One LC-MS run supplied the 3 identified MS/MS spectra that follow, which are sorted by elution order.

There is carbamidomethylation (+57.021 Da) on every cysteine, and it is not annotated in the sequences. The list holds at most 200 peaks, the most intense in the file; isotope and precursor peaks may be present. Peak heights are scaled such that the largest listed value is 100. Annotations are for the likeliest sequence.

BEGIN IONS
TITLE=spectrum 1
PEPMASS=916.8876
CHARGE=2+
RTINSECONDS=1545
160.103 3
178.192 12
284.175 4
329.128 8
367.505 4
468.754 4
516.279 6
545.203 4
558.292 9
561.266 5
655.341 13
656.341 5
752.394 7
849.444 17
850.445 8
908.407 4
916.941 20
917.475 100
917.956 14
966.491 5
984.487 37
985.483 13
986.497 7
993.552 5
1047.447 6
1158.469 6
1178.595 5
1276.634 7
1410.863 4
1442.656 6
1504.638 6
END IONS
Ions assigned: 284.175 y2+ +HK | 1047.447 y9+ | 1504.638 y13+ | 329.128 b3+ +CPA | 545.203 b5+ +SE | 1158.469 y10-NH3+
Interpretation: CPASEIQCGSGECIHK
Estimated confidence: high, 90%
Monoisotopic mass: 1831.7651 Da | Protein match: Very low-density lipoprotein receptor (VLDLR, P98155)

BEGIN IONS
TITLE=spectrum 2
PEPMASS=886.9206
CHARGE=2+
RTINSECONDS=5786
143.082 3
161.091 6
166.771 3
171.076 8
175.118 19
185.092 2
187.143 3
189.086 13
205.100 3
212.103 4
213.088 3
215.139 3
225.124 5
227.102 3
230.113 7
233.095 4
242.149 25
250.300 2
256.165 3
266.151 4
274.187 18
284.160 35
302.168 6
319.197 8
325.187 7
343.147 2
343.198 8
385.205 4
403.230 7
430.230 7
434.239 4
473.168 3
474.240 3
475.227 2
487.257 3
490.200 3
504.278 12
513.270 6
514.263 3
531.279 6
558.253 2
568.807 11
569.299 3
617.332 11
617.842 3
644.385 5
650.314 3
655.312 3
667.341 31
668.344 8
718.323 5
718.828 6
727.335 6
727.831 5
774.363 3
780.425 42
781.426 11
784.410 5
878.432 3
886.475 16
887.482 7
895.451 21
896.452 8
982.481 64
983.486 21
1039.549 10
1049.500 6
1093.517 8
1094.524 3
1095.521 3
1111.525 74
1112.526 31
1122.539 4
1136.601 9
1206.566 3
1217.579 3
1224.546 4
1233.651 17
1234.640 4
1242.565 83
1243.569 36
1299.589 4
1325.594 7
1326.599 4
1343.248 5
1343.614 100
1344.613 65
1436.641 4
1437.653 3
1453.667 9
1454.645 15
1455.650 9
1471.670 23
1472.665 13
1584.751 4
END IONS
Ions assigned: 175.118 y1+ +R | 274.187 y2+ +V | 403.230 y3+ +E | 504.278 y4+ +T | 667.341 y5+ +Y | 780.425 y6+ +I | 895.451 y7+ +D | 982.481 y8+ +S | 1111.525 y9+ +E | 1242.565 y10+ +M | 1343.614 y11+ +T | 1471.670 y12+ +Q | 1584.751 y13+ +L | 189.086 b2+ +ST | 302.168 b3+ +L | 430.230 b4+ +Q | 531.279 b5+ +T | 650.314 y5-NH3+ | 878.432 y7-NH3+ | 1093.517 y9-H2O+ | 1224.546 y10-H2O+ | 1325.594 y11-H2O+ | 1453.667 y12-H2O+ | 1454.645 y12-NH3+ | 727.335 y12-H2O++ | 171.076 b2-H2O+ | 284.160 b3-H2O+ | 513.270 b5-H2O+ | 161.091 a2+ | 187.143 internal TL-CO | 205.100 internal TM-CO | 212.103 internal QT-H2O | 215.139 internal TL | 230.113 internal QT | 233.095 internal TM | 242.149 internal LQ | 325.187 internal TLQ-H2O | 343.198 internal TLQ | 474.240 internal LQTM | 668.344 y5+ isotope | 727.831 y12-H2O++ isotope | 781.426 y6+ isotope | 896.452 y7+ isotope | 983.486 y8+ isotope | 1094.524 y9-H2O+ isotope | 1095.521 y9-H2O+ 2nd isotope | 1112.526 y9+ isotope | 1243.569 y10+ isotope | 1326.599 y11-H2O+ isotope | 1344.613 y11+ isotope | 1455.650 y12-NH3+ isotope | 1472.665 y12+ isotope
Interpretation: STLQTMESDIYTEVR
Estimated confidence: very high, 99%
Monoisotopic mass: 1771.8298 Da | Protein match: Cytoskeleton-associated protein 4 (CKAP4, Q07065)
Likely interfering peptide: EPPPAYEPPAPAPLPPPSAPSLQPSR, 3+, precursor 887.46. Ions: 227.102 b2+ | 655.312 b6+ | 1039.549 y10+ | 1136.601 y11+ | 1217.579 b12+ | 1233.651 y12+

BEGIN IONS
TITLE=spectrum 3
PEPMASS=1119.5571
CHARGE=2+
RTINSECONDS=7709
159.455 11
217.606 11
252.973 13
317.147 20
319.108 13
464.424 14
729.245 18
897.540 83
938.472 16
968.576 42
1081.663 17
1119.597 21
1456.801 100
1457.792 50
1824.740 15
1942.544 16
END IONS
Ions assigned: 897.540 y8+ | 968.576 y9+ +A | 1081.663 y10+ +I | 1456.801 y13+ +PDY | 317.147 b3+ +TNT | 319.108 internal CGT | 1457.792 y13+ isotope
Interpretation: TNTFCGTPDYIAPEILLGQK
Estimated confidence: high, 90%
Monoisotopic mass: 2237.1038 Da | Protein match: Protein kinase C theta type (PRKCQ, Q04759)

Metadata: The sample originates from Homo sapiens. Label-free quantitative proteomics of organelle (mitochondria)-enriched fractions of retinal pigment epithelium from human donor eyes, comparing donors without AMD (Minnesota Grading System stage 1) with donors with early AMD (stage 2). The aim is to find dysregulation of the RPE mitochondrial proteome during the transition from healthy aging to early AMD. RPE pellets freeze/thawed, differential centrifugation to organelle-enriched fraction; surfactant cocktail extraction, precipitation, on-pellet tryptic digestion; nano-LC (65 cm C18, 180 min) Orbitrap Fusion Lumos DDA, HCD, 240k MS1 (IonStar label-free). Peptides were produced with trypsin as the protease. Instrument | Orbitrap Fusion Lumos.